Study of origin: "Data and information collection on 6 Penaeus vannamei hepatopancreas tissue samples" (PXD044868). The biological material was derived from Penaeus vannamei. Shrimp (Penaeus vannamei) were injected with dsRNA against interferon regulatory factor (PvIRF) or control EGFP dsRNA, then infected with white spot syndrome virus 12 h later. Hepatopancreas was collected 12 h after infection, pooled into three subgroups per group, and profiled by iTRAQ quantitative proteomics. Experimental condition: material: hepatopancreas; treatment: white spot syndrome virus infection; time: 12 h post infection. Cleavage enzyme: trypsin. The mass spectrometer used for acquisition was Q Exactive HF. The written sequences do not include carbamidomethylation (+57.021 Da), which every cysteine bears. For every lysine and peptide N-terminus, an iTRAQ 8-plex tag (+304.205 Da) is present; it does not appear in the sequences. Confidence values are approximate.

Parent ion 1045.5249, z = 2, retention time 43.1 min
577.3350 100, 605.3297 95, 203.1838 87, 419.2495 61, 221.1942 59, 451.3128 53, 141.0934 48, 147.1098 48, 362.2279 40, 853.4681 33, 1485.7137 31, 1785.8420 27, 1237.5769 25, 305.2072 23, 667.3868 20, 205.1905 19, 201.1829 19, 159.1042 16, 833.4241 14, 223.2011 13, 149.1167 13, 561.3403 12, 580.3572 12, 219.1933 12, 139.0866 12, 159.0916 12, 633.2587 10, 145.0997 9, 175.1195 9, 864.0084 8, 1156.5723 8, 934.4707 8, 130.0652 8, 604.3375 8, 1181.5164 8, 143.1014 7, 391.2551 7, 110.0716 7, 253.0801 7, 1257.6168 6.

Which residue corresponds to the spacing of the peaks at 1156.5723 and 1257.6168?
It works out to 101.0445, which fits threonine (T) (residue mass 101.0477).

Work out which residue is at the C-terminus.
Lysine, written K.

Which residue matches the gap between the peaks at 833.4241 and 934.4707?
The match is threonine (T): gap 101.0466, residue mass 101.0477.

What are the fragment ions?
159.0916 [Imm-W]; 362.2279 [b(1)]; 391.2551 [a(2)]; 419.2495 [b(2)]; 451.3128 [y(1)]; 577.3350 [a(3)]; 580.3572 [y(2)]; 605.3297 [b(3)]; 667.3868 [y(3)]; 833.4241 [b(5)]; 853.4681 [y(4)]; 934.4707 [b(6)]; 1156.5723 [y(7)]; 1237.5769 [b(9)]; 1257.6168 [y(8)]; 1485.7137 [y(10)]

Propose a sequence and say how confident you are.
  GGWPMTSTDWSEK | very high